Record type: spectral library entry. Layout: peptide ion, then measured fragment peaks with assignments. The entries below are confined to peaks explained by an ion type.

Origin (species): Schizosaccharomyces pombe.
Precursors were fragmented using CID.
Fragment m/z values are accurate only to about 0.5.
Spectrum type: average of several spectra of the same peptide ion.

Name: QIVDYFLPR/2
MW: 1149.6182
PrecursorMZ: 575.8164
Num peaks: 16
272.20 9 y2
385.30 10 y3
438.30 2 b4-H2O
439.30 4 b4-NH3
532.30 10 y4
566.90 100 precursor-H2O^2
602.20 6 b5-NH3
695.40 6 y5
696.40 1 y5 M+1
749.30 10 b6-NH3
750.30 1 b6-NH3 M+1
810.40 6 y6
862.30 7 b7-NH3
879.50 2 b7
909.50 7 y7
910.60 1 y7 M+1
P(correct): 0.99

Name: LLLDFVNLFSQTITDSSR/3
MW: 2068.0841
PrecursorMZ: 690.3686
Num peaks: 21
464.20 17 y4
547.30 7 y5-H2O
565.30 100 y5
566.30 11 y5 M+1
571.30 9 y10^2
627.80 8 y11^2
678.60 78 y6
679.70 4 y6 M+1
696.30 5 b12^2
701.40 6 b6
725.60 10 y13-H2O^2
744.10 76 b13-H2O^2
752.80 41 b13^2
779.40 11 y7
803.50 15 b14^2
815.50 6 b7
904.50 13 b16^2
913.10 51 y16-H2O^2
922.20 16 y16^2
1075.50 10 b9
1391.70 5 b12
P(correct): 0.99

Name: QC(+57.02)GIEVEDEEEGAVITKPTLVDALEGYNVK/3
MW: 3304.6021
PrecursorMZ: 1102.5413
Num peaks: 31
442.20 8 b4-NH3
580.40 12 y5
669.40 11 b6-H2O
687.50 7 b6
774.00 18 y14^2
824.50 19 y15^2
881.00 57 y16^2
893.50 27 y8
913.40 8 b8-H2O
930.70 15 y17^2
994.50 27 y19^2
1008.40 18 y9
1059.10 26 y20^2
1090.60 20 y10-NH3
1172.40 11 b10-NH3
1188.40 24 y22^2
1198.30 9 b22-H2O^2
1245.70 69 y23^2
1310.30 95 y24^2
1359.90 92 y25^2
1415.70 32 y26-NH3^2 or y26-H2O^2
1418.70 70 y13
1419.70 54 y13 M+1
1424.30 100 y26^2
1500.40 9 y28-H2O^2
1509.50 29 y28^2
1527.50 14 b14-H2O
1528.50 27 b14-NH3
1546.90 7 y14
1647.80 7 y15
1741.60 8 b16-H2O
P(correct): 0.99

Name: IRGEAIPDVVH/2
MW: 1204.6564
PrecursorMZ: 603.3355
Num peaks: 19
255.20 8 y2
354.30 5 y3
456.40 3 b4
469.30 3 y4
527.30 7 b5
566.30 34 y5
567.20 12 y5 M+1
612.40 9 a6
640.40 43 b6
641.30 9 b6 M+1
852.50 37 b8
853.50 17 b8 M+1
936.50 6 y9
937.60 3 y9 M+1
951.50 38 b9
952.50 17 b9 M+1
1022.60 10 a10
1050.60 100 b10
1051.60 51 b10 M+1
P(correct): 0.99

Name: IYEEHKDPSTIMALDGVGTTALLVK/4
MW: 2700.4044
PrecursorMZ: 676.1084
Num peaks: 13
472.40 6 y4
543.30 12 y5
601.00 22 b10^2 or b16^3
745.50 9 y7
758.70 13 b13^2
802.30 31 y16^2 or y8
815.10 15 b14^2
852.80 31 b24^3
872.70 16 b15^2
900.90 100 b16^2
940.50 7 y10-H2O
950.40 26 b17^2
979.00 12 b18^2
P(correct): 0.99